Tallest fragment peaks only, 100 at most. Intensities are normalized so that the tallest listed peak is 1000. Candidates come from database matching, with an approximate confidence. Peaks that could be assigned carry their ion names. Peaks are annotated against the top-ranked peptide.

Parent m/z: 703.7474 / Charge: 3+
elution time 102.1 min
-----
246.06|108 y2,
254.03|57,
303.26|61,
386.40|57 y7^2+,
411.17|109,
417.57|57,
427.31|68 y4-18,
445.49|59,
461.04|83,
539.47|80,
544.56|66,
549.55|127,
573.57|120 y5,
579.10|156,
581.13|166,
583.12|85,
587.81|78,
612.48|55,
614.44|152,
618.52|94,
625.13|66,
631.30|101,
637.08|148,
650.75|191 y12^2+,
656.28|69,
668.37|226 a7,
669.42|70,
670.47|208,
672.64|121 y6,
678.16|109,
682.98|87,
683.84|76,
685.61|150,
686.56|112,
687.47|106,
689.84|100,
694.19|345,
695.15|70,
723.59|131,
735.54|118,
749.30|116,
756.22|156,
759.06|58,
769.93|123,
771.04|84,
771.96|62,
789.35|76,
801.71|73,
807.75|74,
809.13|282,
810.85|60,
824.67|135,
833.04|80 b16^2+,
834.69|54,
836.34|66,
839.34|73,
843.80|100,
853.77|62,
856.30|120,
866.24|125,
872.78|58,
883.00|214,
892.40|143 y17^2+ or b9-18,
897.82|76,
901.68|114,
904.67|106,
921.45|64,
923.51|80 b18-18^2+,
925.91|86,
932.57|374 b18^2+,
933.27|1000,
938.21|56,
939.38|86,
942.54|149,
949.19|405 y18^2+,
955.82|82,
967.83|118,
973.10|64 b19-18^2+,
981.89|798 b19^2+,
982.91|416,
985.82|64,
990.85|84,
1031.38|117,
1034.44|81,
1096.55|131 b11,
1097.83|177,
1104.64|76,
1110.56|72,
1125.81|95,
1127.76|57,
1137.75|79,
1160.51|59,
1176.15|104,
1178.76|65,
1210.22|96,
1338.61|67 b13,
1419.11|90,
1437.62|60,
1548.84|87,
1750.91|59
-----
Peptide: VLLLDAALTGELEVVQQAVK (confidence 0.99)
Modified residues: none
Chemical formula: C95H165N23O30
Bond coverage: 9 of 19
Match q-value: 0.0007
Protein: RelA-associated inhibitor (PPP1R13L, Q8WUF5)
Residues: 629-648
Species: Homo sapiens
Observed mass: 2108.220 Da
Cleavage: one end was not made by the enzyme
Residues the ladder does not order: V1-L2, L3-L8, T9-E11, L12-E13, Q17-A18

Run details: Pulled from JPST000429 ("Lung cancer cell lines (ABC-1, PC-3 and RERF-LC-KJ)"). Organism(s): Homo sapiens. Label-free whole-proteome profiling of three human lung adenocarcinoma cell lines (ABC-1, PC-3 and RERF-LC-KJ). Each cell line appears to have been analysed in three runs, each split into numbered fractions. The sample: strain: RERF-LC-KJ; material: cells; health: lung adenocarcinoma. Proteins were cut into peptides with trypsin. Instrument: LTQ Orbitrap (fragmentation by CID). MS2 resolution: low (0.5 m/z tolerance).